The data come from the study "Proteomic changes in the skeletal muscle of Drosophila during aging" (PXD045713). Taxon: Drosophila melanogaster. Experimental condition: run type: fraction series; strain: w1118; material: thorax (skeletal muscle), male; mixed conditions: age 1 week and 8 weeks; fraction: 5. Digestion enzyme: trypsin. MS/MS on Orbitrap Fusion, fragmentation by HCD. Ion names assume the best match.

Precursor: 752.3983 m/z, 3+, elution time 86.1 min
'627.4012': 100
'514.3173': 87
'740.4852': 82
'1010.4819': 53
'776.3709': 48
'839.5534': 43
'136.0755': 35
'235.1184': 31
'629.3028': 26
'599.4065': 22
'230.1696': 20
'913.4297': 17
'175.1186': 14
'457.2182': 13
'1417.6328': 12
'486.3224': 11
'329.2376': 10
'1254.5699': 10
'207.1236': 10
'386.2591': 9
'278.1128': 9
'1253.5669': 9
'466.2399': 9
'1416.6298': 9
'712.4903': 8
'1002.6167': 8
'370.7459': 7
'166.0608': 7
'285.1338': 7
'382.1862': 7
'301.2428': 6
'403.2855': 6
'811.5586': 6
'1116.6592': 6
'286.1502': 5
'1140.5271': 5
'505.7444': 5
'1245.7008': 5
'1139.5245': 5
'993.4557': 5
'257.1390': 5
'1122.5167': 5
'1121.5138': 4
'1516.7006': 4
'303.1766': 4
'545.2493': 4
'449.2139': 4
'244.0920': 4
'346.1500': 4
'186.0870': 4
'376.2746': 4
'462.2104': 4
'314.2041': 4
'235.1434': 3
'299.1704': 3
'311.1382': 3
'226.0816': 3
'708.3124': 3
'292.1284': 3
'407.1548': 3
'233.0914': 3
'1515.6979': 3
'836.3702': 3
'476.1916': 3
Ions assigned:
imm. Y: 136.0755
y(1): 175.1186
internal-GQ: 186.0870
internal-PH-28: 207.1236
internal-NE-18: 226.0816
whole tag: 230.1696
internal-PH: 235.1184
internal-NE: 244.0920
internal-HF-28: 257.1390
internal-YN: 278.1128
internal-HF: 285.1338
y(2)-17: 286.1502
internal-YQ: 292.1284
internal-GQI: 299.1704
a(1): 301.2428
y(2): 303.1766
internal-FY: 311.1382
b(1): 329.2376
internal-PHF: 382.1862
b(2): 386.2591
internal-YNE: 407.1548
y(3)-17: 449.2139
y(6)^2: 457.2182
y(3): 466.2399
a(3): 486.3224
y(7)^2: 505.7444
b(3): 514.3173
internal-PHFY: 545.2493
a(4): 599.4065
b(4): 627.4012
y(4): 629.3028
internal-PHFYY: 708.3124
a(5): 712.4903
b(5): 740.4852
y(5): 776.3709
a(6): 811.5586
internal-PHFYYQ: 836.3702
b(6): 839.5534
y(6): 913.4297
y(7)-17: 993.4557
b(7): 1002.6167
y(7): 1010.4819
b(8): 1116.6592
y(8)-18: 1121.5138
y(8)-18 M+1: 1122.5167
y(8): 1139.5245
y(8) M+1: 1140.5271
b(9): 1245.7008
y(9): 1253.5669
y(9) M+1: 1254.5699
y(10): 1416.6298
y(10) M+1: 1417.6328
y(11): 1515.6979
y(11) M+1: 1516.7006
Call: [TMT6plex]-VGQILVYNEPHFYYQR [99%]
Elemental formula: C104[13C]4H156N25[15N]O27
Calculated monoisotopic mass: 2254.1738 Da
Precursor mass error: -0.3 ppm
Intensity explained: 95%
Bonds covered: 15 of 15
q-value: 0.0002
Protein: GH10876p (DNaseII, Q7JYM9)
Species: Drosophila melanogaster
Observed mass: 2254.173 Da
Residues the ladder does not order: none